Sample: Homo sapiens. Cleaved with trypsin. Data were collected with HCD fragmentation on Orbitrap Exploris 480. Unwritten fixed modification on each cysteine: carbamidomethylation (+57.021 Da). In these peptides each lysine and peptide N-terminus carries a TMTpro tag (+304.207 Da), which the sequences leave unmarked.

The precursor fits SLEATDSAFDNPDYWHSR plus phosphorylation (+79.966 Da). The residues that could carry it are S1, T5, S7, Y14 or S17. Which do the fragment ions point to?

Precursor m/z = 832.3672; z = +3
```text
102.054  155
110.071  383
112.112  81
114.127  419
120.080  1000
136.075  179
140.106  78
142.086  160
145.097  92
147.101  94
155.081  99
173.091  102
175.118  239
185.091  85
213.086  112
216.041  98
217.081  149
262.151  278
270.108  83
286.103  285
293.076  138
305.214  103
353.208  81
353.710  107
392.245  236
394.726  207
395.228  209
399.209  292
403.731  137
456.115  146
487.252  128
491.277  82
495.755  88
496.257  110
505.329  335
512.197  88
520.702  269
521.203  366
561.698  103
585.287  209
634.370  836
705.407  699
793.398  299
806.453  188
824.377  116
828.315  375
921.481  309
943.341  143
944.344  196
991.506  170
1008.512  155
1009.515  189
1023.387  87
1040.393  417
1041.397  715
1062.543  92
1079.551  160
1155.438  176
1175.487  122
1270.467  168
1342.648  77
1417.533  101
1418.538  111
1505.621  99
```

The location is Y14: SLEATDSAFDNPDY(ph)WHSR. Compatible with y2 at 262.151, y3 at 399.209 and y4 at 585.287: Y14. Not compatible: S17. Ion evidence (y7^2+ at 520.702, y5 at 828.315 and y7 at 1040.393) fits Y14, not S7. Judged by y5 at 828.315, b6 at 921.481 and y7 at 1040.393, the fit is to Y14 and not to T5.

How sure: confident
Annotated peaks: {"y1": 175.118, "y2": 262.151, "y3": 399.209, "y4": 585.287, "y5": 828.315, "y6": 943.341, "y7": 1040.393, "y7^2+": 520.702, "b1": 392.245, "b2": 505.329, "b3": 634.370, "b4": 705.407, "b5": 806.453, "b6": 921.481, "b7": 1008.512, "b8": 1079.551, "internal-AT-CO": 145.097, "internal-AT-H2O": 155.081, "internal-AT": 173.091, "internal-PD-CO": 185.091, "internal-PD": 213.086, "internal-TD": 217.081, "internal-PDY(ph)": 456.115, "immonium E": 102.054, "immonium H": 110.071, "immonium F": 120.080, "immonium Y": 136.075, "immonium Y(ph)": 216.041, "intact tag": 305.214, "b7 M+1": 1009.515}